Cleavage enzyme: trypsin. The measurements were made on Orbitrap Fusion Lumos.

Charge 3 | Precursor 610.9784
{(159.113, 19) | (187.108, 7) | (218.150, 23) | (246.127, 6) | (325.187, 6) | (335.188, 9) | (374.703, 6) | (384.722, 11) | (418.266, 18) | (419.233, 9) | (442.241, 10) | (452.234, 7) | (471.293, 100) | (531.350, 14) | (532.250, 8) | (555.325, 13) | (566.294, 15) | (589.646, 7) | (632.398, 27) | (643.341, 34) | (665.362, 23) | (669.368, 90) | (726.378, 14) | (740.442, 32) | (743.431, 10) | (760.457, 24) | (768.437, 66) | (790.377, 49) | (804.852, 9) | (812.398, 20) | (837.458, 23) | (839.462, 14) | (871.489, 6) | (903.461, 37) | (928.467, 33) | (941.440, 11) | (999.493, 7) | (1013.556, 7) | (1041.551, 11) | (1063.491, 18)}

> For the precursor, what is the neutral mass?
1829.913 Da, the result of (m/z minus 1.00728) times 3.

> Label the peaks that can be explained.
- y2 +AK, 218.15
- y3(2+) +V, 159.11
- y5 +PG, 471.29
- y7 +GD, 643.34
- y8 +M(ox), 790.38
- y9 +L, 903.46
- y9(2+), 452.23
- y10 +C(cam), 1063.49
- y10(2+), 532.25
- b4, 442.24
- b5 +I, 555.33
- b6 +N, 669.37
- b6(2+), 335.19
- b7 +V, 768.44
- b7(2+), 384.72
- b8 +C(cam), 928.47
- b9 +L, 1041.55
- y8-CH4SO, 726.38
- y9-CH4SO, 839.46
- y10-CH4SO, 999.49
- a7, 740.44
- a9, 1013.56
- p-CH4SO(3+), 589.65
- internal PGVA, 325.19

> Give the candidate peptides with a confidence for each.
- IRGDINVC(cam)LM(ox)GDPGVAK, 99%

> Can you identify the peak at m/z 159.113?
The annotation at m/z 159.113 is y3(2+), which stands for the last 3 residues (VAK), charge 2+.

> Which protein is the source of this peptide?
DNA replication licensing factor MCM7 (MCM7, P38132), residues 450 to 466.